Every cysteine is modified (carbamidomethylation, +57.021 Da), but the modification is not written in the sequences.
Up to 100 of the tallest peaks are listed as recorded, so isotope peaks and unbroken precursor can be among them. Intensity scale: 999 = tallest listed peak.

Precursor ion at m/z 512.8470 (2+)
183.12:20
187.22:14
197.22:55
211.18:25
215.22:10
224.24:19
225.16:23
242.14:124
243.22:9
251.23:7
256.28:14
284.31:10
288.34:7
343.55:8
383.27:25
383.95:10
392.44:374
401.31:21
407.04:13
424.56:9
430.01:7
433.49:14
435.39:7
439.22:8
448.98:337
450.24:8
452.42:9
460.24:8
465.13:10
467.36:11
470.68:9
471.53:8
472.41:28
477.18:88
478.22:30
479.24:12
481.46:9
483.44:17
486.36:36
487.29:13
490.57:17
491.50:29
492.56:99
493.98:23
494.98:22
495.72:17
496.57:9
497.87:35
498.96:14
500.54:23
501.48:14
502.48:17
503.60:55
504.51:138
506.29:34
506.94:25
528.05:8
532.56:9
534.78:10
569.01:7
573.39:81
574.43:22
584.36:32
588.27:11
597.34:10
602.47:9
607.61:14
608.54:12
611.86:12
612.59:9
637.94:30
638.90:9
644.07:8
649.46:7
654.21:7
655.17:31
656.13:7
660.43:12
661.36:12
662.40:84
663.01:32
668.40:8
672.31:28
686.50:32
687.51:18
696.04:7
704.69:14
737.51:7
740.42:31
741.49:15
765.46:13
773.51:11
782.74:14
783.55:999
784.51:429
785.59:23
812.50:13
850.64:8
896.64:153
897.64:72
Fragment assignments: {"783.55": "y7", "784.51": "y7 isotope", "392.44": "y7²⁺", "448.98": "y8²⁺", "896.64": "y8", "242.14": "b2", "573.39": "y5", "897.64": "y8 isotope", "686.50": "y6", "472.41": "y4", "225.16": "b2-NH3", "574.43": "y5 isotope", "401.31": "y3", "687.51": "y6 isotope"}
Putative IDs:
* KLPITALLR, 99%
Mods: none; Formula: C48H89N13O11; Error: -1.0 ppm; Explained intensity: 61%; Bonds covered: 6 of 8; Species: Eubacterium limosum; Measured neutral mass: 1023.679 Da; Order taken from the database: L7-R9

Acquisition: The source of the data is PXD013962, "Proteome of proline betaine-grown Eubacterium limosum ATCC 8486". organism=Eubacterium limosum. For digestion, trypsin was used. Note that the instrument was Orbitrap Fusion. Fragment tolerance: 0.5 m/z.